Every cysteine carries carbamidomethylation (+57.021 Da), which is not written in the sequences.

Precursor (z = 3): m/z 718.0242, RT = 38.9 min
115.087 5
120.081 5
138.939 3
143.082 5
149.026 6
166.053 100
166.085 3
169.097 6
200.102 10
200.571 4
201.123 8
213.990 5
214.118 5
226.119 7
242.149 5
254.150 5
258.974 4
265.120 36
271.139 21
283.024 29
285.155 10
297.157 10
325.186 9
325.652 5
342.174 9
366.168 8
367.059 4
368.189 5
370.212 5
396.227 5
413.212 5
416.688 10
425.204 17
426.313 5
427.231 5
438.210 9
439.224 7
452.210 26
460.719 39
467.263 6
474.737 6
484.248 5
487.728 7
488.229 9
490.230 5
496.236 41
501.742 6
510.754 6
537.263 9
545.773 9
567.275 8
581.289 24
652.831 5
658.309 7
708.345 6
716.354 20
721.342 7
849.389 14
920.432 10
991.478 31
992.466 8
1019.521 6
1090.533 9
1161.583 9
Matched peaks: 166.05 [y1 +M[+15.9949]] | 265.12 [y2 +V] | 366.17 [y3 +T] | 143.08 [b2 +AA] | 271.14 [b3 +Q] | 721.34 [b7] | 849.39 [b8 +Q] | 425.20 [b8++] | 920.43 [b9 +A] | 460.72 [b9++] | 991.48 [b10 +A] | 496.24 [b10++] | 1090.53 [b11 +V] | 545.77 [b11++] | 1161.58 [b12 +A] | 581.29 [b12++] | 716.35 [b15++ +AQA] | 201.12 [y2-CH4SO] | 490.23 [y5-H2O] | 416.69 [b8-NH3++] | 452.21 [b9-NH3++] | 487.73 [b10-NH3++] | 537.26 [b11-NH3++] | 115.09 [a2] | 200.10 [int AQ] | 214.12 [int AAA] | 242.15 [int AAV] | 285.16 [int AAAA] | 342.17 [int AAQA]
Matches: {"AAQHQANQAAVAAQAAAAAATVM[+15.9949]": "very strong"}
Modifications: oxidation on M23 | Theoretical neutral mass: 2151.0491 Da | Share of listed intensity explained: 69% | Protein match: Muscleblind-like protein 2 (MBNL2, Q5VZF2) | Location: 246-268

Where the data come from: Sample: Homo sapiens. MS2 fragmentation method: HCD.